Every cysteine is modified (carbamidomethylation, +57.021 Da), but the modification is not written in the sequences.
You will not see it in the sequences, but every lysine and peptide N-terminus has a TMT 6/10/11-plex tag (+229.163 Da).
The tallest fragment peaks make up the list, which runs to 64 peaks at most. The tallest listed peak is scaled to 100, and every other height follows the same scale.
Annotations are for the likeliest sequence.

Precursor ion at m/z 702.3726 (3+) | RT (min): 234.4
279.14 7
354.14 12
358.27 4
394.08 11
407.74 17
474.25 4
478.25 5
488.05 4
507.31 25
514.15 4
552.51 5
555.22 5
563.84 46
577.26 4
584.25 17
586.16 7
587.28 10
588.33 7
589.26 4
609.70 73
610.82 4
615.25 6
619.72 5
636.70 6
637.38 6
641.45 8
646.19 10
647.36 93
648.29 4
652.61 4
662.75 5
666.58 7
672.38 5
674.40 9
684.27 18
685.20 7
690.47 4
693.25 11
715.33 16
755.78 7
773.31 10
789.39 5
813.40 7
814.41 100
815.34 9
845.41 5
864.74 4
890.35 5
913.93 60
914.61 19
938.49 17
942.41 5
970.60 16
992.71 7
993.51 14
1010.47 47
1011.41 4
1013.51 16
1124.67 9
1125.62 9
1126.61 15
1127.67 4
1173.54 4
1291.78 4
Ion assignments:
y2 +LF: 279.14
y4 +QA: 478.25
y5 +V: 577.26
y8 +PTY: 938.49
y11 +PQQ: 1291.78
b3 +DIE: 587.28
b4 +Q: 715.33
b5++ +V: 407.74
b8++ +PQQ: 584.25
b14++: 913.93
b15++ +L: 970.60
b10-H2O++: 674.40
b5 or b12++: 814.41
Peptide: DIEQVPQQPTYVQALF
Chance of being right: 90%
Mods: only the fixed ones
Theoretical neutral mass: 2104.1044 Da
Mass error: -4.0 ppm
Cleavages seen: 8 of 15
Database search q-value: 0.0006
Termini: one end was not made by the enzyme
Stretches of unproven order: D1-E3, P6-Q8, P9-Y11, Q13-A14

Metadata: Organism: Rattus norvegicus. Experimental condition: strain: Han Wistar (RjHan:WI); time: 12 weeks on diet; diet: CDAA and CSAA animals mixed in one TMT plex. Proteins were proteolysed with trypsin. Spectra were acquired by CID fragmentation; the instrument was Orbitrap Fusion Lumos. Fragment masses are of low resolution, good to about 0.5 m/z.